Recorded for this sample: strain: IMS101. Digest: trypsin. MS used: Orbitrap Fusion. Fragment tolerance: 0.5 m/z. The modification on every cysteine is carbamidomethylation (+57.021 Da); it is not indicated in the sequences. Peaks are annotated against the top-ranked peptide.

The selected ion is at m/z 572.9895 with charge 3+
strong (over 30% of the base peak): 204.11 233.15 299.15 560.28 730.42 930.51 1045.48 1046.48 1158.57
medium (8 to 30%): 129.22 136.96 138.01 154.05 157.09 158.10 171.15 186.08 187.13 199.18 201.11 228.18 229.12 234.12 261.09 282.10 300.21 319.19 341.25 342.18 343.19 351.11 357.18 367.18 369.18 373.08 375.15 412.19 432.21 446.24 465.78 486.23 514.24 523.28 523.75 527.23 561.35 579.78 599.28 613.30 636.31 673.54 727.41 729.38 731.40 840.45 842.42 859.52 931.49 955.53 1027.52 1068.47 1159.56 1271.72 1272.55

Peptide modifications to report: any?
No modification to report.

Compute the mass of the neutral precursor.
1715.947 Da, found by subtracting 1.00728 from the m/z and multiplying the difference by 3.

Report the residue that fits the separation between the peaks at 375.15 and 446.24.
The residue matching the gap of 71.09 is alanine (A), residue mass 71.04.

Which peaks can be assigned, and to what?
y2-H2O	186.08
y2	204.11
a2	233.15
b2	261.09
y3	319.19
b3-H2O	357.18
b3	375.15
y4	432.21
b4	446.24
y9^2	465.78
y10^2	523.75
y5	560.28
y5 isotope	561.35
y11^2 or b11^2	579.78
y12^2	636.31
y14^2	729.38
y7	730.42
y7 isotope	731.40
b8-H2O	840.45
y8-NH3	842.42
y8	859.52
y9	930.51
y9 isotope	931.49
y10-H2O or b10-NH3	1027.52
y10	1045.48
y10 isotope	1046.48
y11	1158.57
y11 isotope	1159.56
y12	1271.72
y12 isotope	1272.55

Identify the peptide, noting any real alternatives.
FLNALIDAEGIKLDGK
Estimated confidence: 0.99
Other candidates: nothing close

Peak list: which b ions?
b2, b3 and b4.

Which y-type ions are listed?
y2, y3, y4, y5, y7, y8, y9, y10, y11, y12 and y14.